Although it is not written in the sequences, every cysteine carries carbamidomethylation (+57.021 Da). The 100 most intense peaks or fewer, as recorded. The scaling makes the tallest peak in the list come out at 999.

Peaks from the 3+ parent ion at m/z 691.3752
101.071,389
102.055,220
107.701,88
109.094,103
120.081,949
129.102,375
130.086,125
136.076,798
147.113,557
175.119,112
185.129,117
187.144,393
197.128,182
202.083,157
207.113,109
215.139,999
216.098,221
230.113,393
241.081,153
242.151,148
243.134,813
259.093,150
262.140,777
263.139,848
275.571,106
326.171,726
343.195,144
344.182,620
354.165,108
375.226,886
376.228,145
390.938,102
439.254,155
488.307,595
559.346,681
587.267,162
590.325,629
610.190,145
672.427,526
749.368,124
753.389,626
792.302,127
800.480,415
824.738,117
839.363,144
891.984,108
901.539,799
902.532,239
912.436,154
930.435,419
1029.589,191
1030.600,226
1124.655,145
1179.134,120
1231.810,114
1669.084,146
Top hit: IETISQEELQTQLAILDK - near certain
Modifications: none | Mass error: -0.5 ppm | Backbone bonds with an ion: 12 of 17 | Observed mass: 2071.104 Da | Stretches of unproven order: I1-E2, I4-E8
Ion assignments:
101.071,immonium Q
102.055,immonium E
129.102,y1-H2O
130.086,y1-NH3
147.113,y1
185.129,int LA
215.139,a2
216.098,int SQ
230.113,int QT
241.081,int EE-H2O
242.151,int LQ
243.134,b2
259.093,int EE
262.140,y2
326.171,b3-H2O
343.195,int LQT
344.182,b3
375.226,y3
376.228,y3 M+1
439.254,b4-H2O
488.307,y4
559.346,y5
672.427,y6
800.480,y7
901.539,y8
912.436,b8-H2O
930.435,b8
1029.589,y9
1030.600,y9 M+1
1124.655,y10-H2O

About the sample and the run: The sample was sourced from Macaca mulatta. Experimental condition: material: cerebrospinal fluid. Proteins were proteolysed with trypsin. Acquisition: HCD on Q Exactive.